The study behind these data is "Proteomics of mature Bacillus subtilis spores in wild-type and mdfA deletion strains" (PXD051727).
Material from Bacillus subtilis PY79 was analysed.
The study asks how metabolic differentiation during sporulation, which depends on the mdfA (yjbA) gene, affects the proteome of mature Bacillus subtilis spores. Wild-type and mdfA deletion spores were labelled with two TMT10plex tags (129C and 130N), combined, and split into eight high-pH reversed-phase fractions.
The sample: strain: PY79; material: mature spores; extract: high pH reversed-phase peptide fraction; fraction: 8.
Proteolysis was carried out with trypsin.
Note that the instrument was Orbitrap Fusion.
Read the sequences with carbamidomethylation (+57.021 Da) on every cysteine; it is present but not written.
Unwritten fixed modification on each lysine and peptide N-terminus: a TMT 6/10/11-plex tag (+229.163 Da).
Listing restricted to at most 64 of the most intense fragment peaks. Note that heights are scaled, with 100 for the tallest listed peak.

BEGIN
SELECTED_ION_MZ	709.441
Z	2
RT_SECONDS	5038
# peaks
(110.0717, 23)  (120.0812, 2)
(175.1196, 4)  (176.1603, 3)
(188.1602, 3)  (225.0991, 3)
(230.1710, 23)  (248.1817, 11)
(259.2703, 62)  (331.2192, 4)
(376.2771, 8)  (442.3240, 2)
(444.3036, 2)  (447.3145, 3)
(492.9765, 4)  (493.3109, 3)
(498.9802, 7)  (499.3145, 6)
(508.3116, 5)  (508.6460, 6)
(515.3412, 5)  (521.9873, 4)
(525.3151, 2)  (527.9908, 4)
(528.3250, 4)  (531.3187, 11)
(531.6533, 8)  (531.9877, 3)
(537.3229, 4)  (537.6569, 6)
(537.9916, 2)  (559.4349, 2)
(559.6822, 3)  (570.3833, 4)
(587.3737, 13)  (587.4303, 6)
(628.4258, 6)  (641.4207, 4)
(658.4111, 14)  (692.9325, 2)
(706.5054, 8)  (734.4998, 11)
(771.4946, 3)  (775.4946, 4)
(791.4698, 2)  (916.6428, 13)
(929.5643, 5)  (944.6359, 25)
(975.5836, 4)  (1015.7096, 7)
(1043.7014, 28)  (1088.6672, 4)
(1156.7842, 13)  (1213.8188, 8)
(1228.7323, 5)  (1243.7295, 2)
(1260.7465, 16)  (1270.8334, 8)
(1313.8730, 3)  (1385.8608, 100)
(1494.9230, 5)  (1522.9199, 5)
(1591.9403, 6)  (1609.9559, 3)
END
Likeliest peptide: TIAIFINQIR, 0.90
Mods: only the fixed ones | Elemental formula: C63[13C]4H113N16[15N]O16 | Calculated mass: 1416.8656 Da | Bond coverage: 6 of 9 | Source protein: Protein RecA (recA, P16971) | Measured neutral mass: 1416.867 Da
What each peak is:
| m/z | ion |
|---|---|
| 120.0812 | immonium F |
| 175.1196 | y1 |
| 230.1710 | whole tag |
| 331.2192 | b1 |
| 444.3036 | b2 |
| 515.3412 | b3 |
| 628.4258 | b4 |
| 775.4946 | b5 |